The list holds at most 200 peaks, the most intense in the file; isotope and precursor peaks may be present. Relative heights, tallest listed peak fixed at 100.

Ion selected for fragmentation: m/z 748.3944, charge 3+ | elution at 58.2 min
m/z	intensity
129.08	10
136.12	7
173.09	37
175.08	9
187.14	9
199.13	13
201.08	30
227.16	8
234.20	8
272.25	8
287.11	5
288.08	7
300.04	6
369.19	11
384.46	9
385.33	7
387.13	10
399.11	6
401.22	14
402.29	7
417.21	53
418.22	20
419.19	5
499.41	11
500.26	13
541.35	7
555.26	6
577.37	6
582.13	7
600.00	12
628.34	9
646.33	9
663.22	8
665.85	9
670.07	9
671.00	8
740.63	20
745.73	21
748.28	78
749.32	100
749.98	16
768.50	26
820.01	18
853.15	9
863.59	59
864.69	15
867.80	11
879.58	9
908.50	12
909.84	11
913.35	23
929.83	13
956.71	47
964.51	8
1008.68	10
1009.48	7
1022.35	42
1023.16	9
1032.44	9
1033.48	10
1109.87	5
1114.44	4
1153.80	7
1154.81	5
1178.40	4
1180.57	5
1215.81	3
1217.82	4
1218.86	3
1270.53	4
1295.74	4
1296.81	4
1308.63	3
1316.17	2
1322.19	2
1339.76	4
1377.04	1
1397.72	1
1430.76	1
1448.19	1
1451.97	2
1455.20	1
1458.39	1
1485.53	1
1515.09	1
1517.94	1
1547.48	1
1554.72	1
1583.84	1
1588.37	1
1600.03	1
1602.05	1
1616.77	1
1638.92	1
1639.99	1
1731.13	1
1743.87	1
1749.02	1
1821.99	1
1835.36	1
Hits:
* SLMSVSGIESVNGDVPATPVKR - 0.99
Monoisotopic mass: 2242.1627 Da | Precursor error: -0.6 ppm | Bonds covered: 11 of 21 | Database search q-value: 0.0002 | Organism: Mus musculus | Order not shown by the fragments: S1-L2, G7-E9, S10-V11, N12-D14, P16-T18, P19-K21
Fragment assignments: y17(2+) 863.59 | y19(2+) 956.71 | y20(2+) 1022.35 | a2 173.09 | b2 201.08 | y7 768.50 | y18(2+) 913.35 | y16(2+) 820.01 | b4-H2O 401.22 | b5-H2O 500.26 | y8 867.80 | y4 499.41 | y1 175.08 | y9-H2O 964.51 | y11 1153.80 | y11 13C 1154.81 | y13 1339.76 | y14-NH3 1451.97 | y16 1638.92 | y16 13C 1639.99

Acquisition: The origin of the sample is Mus musculus. Sample details: strain: Swiss; material: brain synaptic membrane fraction; time: postnatal day 15; extract: immunoprecipitation, on-bead tryptic digest. Proteins were subjected to digestion with trypsin. Setup: Orbitrap Fusion Lumos, HCD. Fragment masses are of low resolution, good to about 0.5 m/z.